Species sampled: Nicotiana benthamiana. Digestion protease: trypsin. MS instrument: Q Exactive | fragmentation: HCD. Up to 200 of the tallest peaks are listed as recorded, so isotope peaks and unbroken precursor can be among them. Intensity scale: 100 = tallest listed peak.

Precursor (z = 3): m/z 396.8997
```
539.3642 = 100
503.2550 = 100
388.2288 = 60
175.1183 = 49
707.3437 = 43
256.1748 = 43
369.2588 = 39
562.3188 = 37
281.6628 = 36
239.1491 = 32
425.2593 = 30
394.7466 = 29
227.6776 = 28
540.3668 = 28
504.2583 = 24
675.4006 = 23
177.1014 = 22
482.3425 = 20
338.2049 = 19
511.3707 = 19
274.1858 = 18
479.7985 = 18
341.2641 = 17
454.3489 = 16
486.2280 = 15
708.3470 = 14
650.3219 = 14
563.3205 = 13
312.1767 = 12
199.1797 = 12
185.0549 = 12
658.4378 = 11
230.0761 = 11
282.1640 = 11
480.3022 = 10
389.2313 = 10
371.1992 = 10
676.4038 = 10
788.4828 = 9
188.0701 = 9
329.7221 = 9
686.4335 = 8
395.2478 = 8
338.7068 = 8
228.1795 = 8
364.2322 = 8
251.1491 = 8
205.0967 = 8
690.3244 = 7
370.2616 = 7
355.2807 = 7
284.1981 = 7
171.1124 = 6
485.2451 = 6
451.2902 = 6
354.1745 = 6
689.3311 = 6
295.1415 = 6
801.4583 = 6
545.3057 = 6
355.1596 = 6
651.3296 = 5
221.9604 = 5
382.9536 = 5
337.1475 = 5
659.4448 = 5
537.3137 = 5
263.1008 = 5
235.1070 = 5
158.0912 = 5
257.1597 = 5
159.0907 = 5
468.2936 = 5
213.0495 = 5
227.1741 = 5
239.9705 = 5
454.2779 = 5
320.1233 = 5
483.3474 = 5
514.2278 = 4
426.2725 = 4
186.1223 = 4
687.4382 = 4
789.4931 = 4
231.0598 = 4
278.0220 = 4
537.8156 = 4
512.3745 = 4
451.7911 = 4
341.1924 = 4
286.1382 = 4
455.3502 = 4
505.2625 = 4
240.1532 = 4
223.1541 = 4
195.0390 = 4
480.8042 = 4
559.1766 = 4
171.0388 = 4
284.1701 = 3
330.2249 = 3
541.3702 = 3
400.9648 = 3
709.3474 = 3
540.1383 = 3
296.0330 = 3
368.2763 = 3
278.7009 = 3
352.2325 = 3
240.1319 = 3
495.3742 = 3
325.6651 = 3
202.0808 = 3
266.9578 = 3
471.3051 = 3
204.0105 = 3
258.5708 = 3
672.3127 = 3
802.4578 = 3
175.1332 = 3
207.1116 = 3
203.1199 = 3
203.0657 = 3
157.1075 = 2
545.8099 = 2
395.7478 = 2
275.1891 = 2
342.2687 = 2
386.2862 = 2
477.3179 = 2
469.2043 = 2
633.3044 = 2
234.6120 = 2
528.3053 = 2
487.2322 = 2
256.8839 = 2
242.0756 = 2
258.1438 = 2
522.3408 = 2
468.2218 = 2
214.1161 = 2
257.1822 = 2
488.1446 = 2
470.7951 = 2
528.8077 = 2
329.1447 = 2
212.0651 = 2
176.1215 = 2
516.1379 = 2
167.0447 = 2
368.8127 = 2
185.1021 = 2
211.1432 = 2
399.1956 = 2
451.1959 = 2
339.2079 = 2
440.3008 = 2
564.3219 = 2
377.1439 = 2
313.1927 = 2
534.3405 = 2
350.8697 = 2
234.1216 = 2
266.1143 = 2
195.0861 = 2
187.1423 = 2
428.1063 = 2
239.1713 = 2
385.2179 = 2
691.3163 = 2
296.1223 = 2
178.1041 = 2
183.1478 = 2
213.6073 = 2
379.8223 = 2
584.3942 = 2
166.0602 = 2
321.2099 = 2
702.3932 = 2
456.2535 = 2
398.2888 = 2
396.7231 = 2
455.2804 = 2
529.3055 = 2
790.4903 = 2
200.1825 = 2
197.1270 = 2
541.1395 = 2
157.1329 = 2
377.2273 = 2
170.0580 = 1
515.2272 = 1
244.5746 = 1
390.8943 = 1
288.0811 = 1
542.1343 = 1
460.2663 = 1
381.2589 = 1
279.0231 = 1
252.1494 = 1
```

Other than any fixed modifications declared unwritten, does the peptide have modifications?
Modifications to report: none.

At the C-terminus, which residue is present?
R = arginine.

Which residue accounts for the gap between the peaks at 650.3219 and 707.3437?
A difference of 57.0218 is observed; it matches glycine (G), residue mass 57.0215.

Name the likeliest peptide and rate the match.
VRIIGFDNVR
Assignment confidence: very strong
Next best: none

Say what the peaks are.
175.1183,y1
274.1858,y2
388.2288,y3
503.2550,y4
650.3219,y5
325.6651,y5^2+
707.3437,y6
354.1745,y6^2+
545.3057,y9^2+
256.1748,b2
369.2588,b3
482.3425,b4
539.3642,b5
686.4335,b6
801.4583,b7
157.1075,y1-H2O
158.0912,y1-NH3
257.1597,y2-NH3
371.1992,y3-NH3
485.2451,y4-H2O
486.2280,y4-NH3
689.3311,y6-H2O
239.1491,b2-NH3
352.2325,b3-NH3
522.3408,b5-NH3
341.2641,a3
454.3489,a4
511.3707,a5
658.4378,a6
390.8943,precursor-H2O^3+
171.1124,internal-IG
177.1014,internal-GF-CO
186.1223,internal-NV-CO
199.1797,internal-II-CO
202.0808,internal-DN-CO
205.0967,internal-GF
214.1161,internal-NV
227.1741,internal-II
230.0761,internal-DN
235.1070,internal-FD-CO
263.1008,internal-FD
284.1981,internal-IIG
320.1233,internal-GFD
329.1447,internal-DNV
377.1439,internal-FDN
176.1215,y1 13C
178.1041,internal-GF-CO 13C
200.1825,internal-II-CO 13C
275.1891,y2 13C
342.2687,a3 13C
370.2616,b3 13C
389.2313,y3 13C
455.3502,a4 13C
483.3474,b4 13C
487.2322,y4-NH3 13C
504.2583,y4 13C
505.2625,y4 13C2
512.3745,a5 13C
540.3668,b5 13C
541.3702,b5 13C2
545.8099,y9^2+ 13C
651.3296,y5 13C
659.4448,a6 13C
687.4382,b6 13C
708.3470,y6 13C
709.3474,y6 13C2
802.4578,b7 13C

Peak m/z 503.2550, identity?
The peak at m/z 503.2550 is the ion y4, which here means the last 4 residues (DNVR), charge 1+.

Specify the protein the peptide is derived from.
Ribulose bisphosphate carboxylase small subunit (Q8SAQ3), residues 58 to 67.

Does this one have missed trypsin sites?
1 missed: after R2.

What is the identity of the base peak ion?
The ion observed at m/z 539.3642 is b5. It represents the first 5 residues (VRIIG), charge 1+.